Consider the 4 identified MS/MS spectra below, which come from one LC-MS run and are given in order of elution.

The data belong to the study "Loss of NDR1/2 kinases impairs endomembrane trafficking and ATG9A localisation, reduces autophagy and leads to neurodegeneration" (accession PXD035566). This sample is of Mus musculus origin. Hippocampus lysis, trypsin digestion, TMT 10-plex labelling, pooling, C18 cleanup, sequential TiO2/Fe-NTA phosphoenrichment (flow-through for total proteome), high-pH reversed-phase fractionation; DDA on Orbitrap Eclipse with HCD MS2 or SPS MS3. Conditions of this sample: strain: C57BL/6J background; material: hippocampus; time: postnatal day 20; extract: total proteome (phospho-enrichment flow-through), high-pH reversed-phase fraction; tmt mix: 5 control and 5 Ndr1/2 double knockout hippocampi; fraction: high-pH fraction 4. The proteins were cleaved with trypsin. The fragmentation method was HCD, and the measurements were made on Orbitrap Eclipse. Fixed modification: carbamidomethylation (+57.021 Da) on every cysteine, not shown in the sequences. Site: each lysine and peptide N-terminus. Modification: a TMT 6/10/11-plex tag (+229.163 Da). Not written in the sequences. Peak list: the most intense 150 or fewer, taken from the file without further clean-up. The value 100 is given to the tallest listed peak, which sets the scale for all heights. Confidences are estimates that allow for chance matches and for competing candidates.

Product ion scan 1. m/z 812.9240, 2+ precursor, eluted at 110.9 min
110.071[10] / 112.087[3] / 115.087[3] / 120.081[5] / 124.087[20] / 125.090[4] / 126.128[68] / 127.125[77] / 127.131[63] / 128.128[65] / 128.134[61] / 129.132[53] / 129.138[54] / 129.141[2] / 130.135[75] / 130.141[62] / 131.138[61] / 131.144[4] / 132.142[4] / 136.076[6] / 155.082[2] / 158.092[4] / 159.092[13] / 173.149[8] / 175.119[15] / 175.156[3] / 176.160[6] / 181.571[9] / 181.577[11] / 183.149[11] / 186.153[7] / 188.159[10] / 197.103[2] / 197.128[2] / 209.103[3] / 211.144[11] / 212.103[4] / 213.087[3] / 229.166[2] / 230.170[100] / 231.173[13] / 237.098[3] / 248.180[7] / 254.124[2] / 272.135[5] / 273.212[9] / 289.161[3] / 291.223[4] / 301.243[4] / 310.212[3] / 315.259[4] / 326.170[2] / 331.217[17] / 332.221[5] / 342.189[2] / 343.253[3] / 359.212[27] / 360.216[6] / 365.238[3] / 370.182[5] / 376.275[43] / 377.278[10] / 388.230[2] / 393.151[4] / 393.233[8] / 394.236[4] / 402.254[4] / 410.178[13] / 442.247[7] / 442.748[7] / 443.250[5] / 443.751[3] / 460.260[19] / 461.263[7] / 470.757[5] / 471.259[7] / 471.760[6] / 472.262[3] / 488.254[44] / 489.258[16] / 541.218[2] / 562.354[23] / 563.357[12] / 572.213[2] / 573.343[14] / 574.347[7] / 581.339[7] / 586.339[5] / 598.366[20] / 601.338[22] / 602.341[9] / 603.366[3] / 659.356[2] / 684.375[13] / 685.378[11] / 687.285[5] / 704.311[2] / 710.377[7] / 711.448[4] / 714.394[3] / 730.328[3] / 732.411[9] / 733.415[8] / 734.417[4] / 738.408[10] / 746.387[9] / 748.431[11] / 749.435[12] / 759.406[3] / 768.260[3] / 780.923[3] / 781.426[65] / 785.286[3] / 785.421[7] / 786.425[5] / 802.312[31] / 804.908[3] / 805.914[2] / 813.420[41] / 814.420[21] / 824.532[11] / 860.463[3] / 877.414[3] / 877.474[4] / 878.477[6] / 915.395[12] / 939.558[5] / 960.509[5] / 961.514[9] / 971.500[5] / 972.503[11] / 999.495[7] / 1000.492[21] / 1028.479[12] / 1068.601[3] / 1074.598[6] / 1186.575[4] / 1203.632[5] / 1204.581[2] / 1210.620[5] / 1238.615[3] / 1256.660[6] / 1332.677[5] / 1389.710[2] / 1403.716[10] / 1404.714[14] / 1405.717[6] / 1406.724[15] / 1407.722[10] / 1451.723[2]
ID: EELM(+15.99)EWWK
Posterior probability: 99%
Next best: none in contention
Fragment annotation: 230.170 tag ion; 127.125 reporter ion; 130.135 reporter ion; 126.128 reporter ion; 128.128 reporter ion; 127.131 reporter ion; 130.141 reporter ion; 128.134 reporter ion; 131.138 reporter ion; 129.138 reporter ion; 129.132 reporter ion; 488.254 b(2); 376.275 y(1); 813.420 b(5)-CH4SO; 359.212 b(1); 562.354 y(2); 601.338 b(3); 814.420 b(5)-CH4SO M+1; 460.260 a(2); 331.217 a(1); 489.258 b(2) M+1; 573.343 a(3); 684.375 b(4)-CH4SO; 231.173 tag ion M+1; 159.092 imm. W; 563.357 y(2) M+1; 748.431 y(3); 685.378 b(4)-CH4SO M+1; 377.278 y(1) M+1; 602.341 b(3) M+1; 461.263 a(2) M+1; 574.347 a(3) M+1; 999.495 b(6)-CH4SO; 360.216 b(1) M+1; 960.509 y(5)-CH4SO; 332.221 a(1) M+1; 131.144 reporter ion; 877.474 y(4); 132.142 reporter ion M+1; 780.923 precursor-CH4SO++; 877.414 b(5); 129.141 reporter ion

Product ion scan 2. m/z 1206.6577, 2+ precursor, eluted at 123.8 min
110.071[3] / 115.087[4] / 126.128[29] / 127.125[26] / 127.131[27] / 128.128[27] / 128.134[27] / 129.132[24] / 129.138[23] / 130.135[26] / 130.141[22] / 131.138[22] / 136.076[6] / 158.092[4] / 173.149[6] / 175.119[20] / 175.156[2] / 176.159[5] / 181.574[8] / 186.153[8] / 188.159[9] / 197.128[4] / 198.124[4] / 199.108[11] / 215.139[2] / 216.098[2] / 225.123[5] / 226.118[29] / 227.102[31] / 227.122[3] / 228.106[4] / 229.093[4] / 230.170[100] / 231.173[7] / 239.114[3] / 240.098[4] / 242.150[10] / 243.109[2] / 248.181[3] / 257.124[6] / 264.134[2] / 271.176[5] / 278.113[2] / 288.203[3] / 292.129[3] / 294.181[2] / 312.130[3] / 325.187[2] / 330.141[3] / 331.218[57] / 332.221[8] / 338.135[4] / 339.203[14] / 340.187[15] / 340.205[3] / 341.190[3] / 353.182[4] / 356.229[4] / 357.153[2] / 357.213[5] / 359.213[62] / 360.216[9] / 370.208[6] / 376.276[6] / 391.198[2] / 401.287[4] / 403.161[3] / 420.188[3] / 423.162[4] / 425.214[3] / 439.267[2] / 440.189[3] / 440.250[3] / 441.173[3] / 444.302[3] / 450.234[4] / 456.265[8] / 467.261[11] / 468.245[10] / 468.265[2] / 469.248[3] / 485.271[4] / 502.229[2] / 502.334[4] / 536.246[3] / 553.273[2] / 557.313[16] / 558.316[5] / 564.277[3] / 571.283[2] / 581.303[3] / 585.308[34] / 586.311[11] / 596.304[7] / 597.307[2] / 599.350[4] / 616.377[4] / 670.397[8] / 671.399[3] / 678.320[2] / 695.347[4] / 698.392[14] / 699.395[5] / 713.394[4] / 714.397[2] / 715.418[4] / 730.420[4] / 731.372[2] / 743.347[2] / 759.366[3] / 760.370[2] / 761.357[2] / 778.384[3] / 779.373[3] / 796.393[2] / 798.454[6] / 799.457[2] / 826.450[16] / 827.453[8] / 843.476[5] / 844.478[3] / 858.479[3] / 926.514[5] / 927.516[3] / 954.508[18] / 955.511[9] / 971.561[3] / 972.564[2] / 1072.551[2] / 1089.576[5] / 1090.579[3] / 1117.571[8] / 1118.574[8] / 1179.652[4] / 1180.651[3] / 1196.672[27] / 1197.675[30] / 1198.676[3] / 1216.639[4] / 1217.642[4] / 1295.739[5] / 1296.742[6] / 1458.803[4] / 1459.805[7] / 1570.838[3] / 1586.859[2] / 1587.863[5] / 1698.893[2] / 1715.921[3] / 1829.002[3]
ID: EPELQQYVPQLQNNTILR
Posterior probability: 99%
Next best: none in contention
Fragment annotation: 230.170 tag ion; 359.213 b(1); 331.218 a(1); 585.308 b(3); 227.102 internal-PE; 1197.675 y(10) M+1; 126.128 reporter ion; 226.118 internal-PQ; 127.131 reporter ion; 128.134 reporter ion; 1196.672 y(10); 128.128 reporter ion; 127.125 reporter ion; 130.135 reporter ion; 129.132 reporter ion; 129.138 reporter ion; 130.141 reporter ion; 131.138 reporter ion; 175.119 y(1); 954.508 b(6); 826.450 b(5); 557.313 a(3); 340.187 internal-PEL; 339.203 internal-PQL; 698.392 b(4); 199.108 internal-PE-CO; 467.261 internal-PQLQ; 586.311 b(3) M+1; 468.245 internal-PELQ; 242.150 internal-LQ; 955.511 b(6) M+1; 360.216 b(1) M+1; 1117.571 b(7); 1118.574 b(7) M+1; 332.221 a(1) M+1; 827.453 b(5) M+1; 670.397 a(4); 456.265 b(2); 231.173 tag ion M+1; 596.304 internal-PELQQ; 136.076 imm. Y; 257.124 internal-QQ; 1296.742 y(11) M+1; 370.208 internal-LQQ; 798.454 a(5); 271.176 y(2)-NH3; 926.514 a(6); 699.395 b(4) M+1; 558.316 a(3) M+1; 1295.739 y(11); 1089.576 a(7); 198.124 internal-PQ-CO; 401.287 y(3); 1217.642 b(8) M+1; 228.106 internal-PE M+1; 502.334 y(4); 730.420 y(6); 1179.652 y(10)-NH3; 599.350 y(5)-NH3; 158.092 y(1)-NH3; 1216.639 b(8); 695.347 internal-PQLQNN; 616.377 y(5); 713.394 y(6)-NH3; 197.128 internal-VP; 229.093 internal-NN; 1458.803 y(12); 1090.579 a(7) M+1; 759.366 internal-PELQQY; 927.516 a(6) M+1; 581.303 internal-PQLQN; 312.130 internal-NNT-H2O; 1180.651 y(10)-NH3 M+1; 971.561 y(8); 292.129 internal-QY; 288.203 y(2); 858.479 y(7); 1198.676 y(10) M+2; 330.141 internal-NNT; 341.190 internal-PEL M+1; 340.205 internal-PQL M+1; 671.399 a(4) M+1; 469.248 internal-PELQ M+1; 227.122 internal-PQ M+1; 420.188 internal-QQY; 243.109 internal-QN; 1586.859 y(13); 391.198 internal-QYV; 799.457 a(5) M+1; 468.265 internal-PQLQ M+1; 597.307 internal-PELQQ M+1; 357.153 internal-QNN; 325.187 internal-VPQ; 216.098 internal-NT; 264.134 internal-QY-CO; 215.139 internal-TI; 714.397 y(6)-NH3 M+1; 972.564 y(8) M+1; 760.370 internal-PELQQY M+1

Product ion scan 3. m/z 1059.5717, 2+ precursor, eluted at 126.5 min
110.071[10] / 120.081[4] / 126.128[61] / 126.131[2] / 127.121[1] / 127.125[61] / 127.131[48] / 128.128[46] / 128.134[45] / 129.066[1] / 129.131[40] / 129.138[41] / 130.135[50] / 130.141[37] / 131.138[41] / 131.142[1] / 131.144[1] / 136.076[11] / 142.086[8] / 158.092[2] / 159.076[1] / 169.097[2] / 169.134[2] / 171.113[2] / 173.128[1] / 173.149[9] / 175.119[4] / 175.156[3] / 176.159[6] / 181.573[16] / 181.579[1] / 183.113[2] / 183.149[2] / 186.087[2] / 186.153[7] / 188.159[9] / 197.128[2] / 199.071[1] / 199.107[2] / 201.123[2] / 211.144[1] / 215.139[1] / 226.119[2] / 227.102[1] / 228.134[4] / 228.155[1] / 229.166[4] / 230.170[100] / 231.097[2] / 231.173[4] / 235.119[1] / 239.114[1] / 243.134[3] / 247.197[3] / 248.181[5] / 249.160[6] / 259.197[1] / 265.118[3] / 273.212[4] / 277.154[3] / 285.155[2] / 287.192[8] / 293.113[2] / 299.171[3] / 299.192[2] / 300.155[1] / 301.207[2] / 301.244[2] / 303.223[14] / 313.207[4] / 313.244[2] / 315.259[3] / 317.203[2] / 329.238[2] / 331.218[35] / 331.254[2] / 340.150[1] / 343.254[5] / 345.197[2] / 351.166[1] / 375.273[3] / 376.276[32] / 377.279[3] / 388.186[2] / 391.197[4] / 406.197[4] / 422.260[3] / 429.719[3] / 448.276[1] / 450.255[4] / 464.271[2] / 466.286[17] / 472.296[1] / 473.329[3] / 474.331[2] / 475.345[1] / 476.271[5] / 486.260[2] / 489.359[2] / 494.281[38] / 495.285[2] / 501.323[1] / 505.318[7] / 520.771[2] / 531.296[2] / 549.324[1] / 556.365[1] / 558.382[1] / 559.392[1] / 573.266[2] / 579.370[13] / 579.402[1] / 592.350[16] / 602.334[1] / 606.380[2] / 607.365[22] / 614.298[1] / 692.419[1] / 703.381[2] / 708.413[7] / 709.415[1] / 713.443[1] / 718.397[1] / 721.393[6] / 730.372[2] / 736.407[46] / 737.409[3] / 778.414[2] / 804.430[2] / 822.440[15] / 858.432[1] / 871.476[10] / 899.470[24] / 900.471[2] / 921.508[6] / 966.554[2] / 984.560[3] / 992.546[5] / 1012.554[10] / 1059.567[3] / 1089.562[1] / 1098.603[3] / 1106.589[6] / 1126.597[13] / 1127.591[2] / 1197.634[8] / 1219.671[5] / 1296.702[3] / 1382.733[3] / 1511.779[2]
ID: TYIEYLNAVTESEK
Posterior probability: 99%
Next best: none in contention
Fragment annotation: 230.170 tag ion; 126.128 reporter ion; 127.125 reporter ion; 130.135 reporter ion; 127.131 reporter ion; 736.407 b(4); 128.128 reporter ion; 128.134 reporter ion; 131.138 reporter ion; 129.138 reporter ion; 129.131 reporter ion; 494.281 b(2); 130.141 reporter ion; 331.218 b(1); 376.276 y(1); 899.470 b(5); 607.365 b(3); 466.286 a(2); 592.350 y(3); 822.440 y(5); 303.223 a(1); 1126.597 b(7); 579.370 a(3); 136.076 imm. Y; 1012.554 b(6); 871.476 a(5); 1197.634 b(8); 708.413 a(4); 505.318 y(2); 249.160 internal-YI-CO; 921.508 y(6); 721.393 y(4); 1106.589 y(8); 992.546 y(7); 476.271 b(2)-H2O; 1219.671 y(9); 231.173 tag ion M+1; 228.134 internal-LN; 406.197 internal-YIE; 391.197 internal-YLN; 265.118 internal-EY-CO; 1382.733 y(10); 737.409 b(4) M+1; 1059.567 precursor++; 377.279 y(1) M+1; 243.134 internal-IE; 1296.702 b(9); 299.171 internal-LNA; 277.154 internal-YI; 1098.603 a(7); 984.560 a(6); 1127.591 b(7) M+1; 201.123 internal-VT; 183.113 internal-VT-H2O; 158.092 internal-NA-CO; 186.087 internal-NA; 900.471 b(5) M+1; 495.285 b(2) M+1; 293.113 internal-EY; 804.430 y(5)-H2O; 703.381 y(4)-H2O; 388.186 internal-YIE-H2O; 231.097 internal-TE; 171.113 internal-AV; 1511.779 y(11); 285.155 internal-NAV; 126.131 reporter ion; 215.139 internal-IE-CO; 127.121 reporter ion; 131.142 reporter ion; 718.397 b(4)-H2O; 709.415 a(4) M+1; 131.144 reporter ion; 173.128 internal-VT-CO; 1089.562 y(8)-NH3

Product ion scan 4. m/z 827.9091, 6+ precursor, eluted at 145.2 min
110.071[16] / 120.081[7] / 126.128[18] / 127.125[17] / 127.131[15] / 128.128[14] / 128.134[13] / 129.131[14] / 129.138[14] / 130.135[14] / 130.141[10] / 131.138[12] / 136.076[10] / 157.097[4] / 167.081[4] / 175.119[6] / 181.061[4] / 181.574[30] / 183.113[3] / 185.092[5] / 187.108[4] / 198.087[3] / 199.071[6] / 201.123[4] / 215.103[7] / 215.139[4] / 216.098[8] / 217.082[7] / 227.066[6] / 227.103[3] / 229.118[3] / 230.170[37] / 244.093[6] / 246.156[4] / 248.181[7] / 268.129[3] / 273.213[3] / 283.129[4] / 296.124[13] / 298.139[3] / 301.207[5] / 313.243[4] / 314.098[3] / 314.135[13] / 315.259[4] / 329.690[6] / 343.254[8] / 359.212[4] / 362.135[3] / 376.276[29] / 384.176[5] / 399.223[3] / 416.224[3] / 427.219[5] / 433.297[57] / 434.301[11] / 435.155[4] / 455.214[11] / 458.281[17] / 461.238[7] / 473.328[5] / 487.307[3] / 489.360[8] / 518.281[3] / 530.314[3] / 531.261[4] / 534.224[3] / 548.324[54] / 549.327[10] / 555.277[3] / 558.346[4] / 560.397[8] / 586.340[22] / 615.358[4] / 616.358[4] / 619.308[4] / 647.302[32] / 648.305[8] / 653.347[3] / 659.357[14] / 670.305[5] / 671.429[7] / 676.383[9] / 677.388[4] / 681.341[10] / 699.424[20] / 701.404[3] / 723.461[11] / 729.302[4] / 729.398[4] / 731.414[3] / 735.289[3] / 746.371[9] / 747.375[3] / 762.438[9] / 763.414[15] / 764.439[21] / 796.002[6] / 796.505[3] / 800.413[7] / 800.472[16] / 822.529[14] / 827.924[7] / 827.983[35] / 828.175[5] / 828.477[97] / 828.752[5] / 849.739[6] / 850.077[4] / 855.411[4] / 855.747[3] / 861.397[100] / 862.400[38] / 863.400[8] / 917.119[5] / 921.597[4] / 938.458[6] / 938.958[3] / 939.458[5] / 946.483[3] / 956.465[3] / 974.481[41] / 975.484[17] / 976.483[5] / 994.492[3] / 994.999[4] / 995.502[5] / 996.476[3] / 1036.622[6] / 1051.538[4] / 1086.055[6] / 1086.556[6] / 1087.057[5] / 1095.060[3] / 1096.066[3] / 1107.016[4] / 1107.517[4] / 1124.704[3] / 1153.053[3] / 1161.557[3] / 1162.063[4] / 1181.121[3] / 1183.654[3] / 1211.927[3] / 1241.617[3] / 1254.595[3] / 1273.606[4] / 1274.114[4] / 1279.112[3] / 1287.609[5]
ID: ACGEVDLPSELQDLEDAIHHHQGIYEHITLAYSEVSQDGK
Posterior probability: 90%
Next best: none in contention
Fragment annotation: 861.397 b(6); 433.297 y(2); 548.324 y(3); 974.481 b(7); 862.400 b(6) M+1; 230.170 tag ion; 647.302 b(4); 376.276 y(1); 126.128 reporter ion; 127.125 reporter ion; 975.484 b(7) M+1; 110.071 imm. H; 763.414 y(5); 127.131 reporter ion; 128.128 reporter ion; 130.135 reporter ion; 129.138 reporter ion; 129.131 reporter ion; 659.357 y(4)-NH3; 314.135 internal-PSE; 296.124 internal-PSE-H2O; 128.134 reporter ion; 131.138 reporter ion; 434.301 y(2) M+1; 130.141 reporter ion; 549.327 y(3) M+1; 136.076 imm. Y; 746.371 b(5); 676.383 y(4); 863.400 b(6) M+2; 648.305 b(4) M+1; 216.098 internal-SQ; 461.238 b(2); 215.103 internal-VD; 217.082 internal-SE; 199.071 internal-SE-H2O; 244.093 internal-QD; 329.690 y(4)-H2O++; 427.219 internal-LPSE; 976.483 b(7) M+2; 301.207 b(1); 185.092 internal-PS; 1287.609 b(10); 670.305 internal-PSELQD; 201.123 internal-EV-CO; 167.081 internal-PS-H2O; 1162.063 b(19)++ M+1; 619.308 a(4); 157.097 internal-PS-CO; 187.108 internal-VS; 677.388 y(4) M+1; 215.139 internal-IT; 1153.053 b(19)-NH3++; 198.087 internal-SQ-H2O; 1241.617 y(9); 747.375 b(5) M+1; 1161.557 b(19)++; 273.213 a(1); 555.277 internal-PSELQ; 946.483 a(7); 956.465 b(7)-H2O; 229.118 internal-EV; 530.314 y(3)-H2O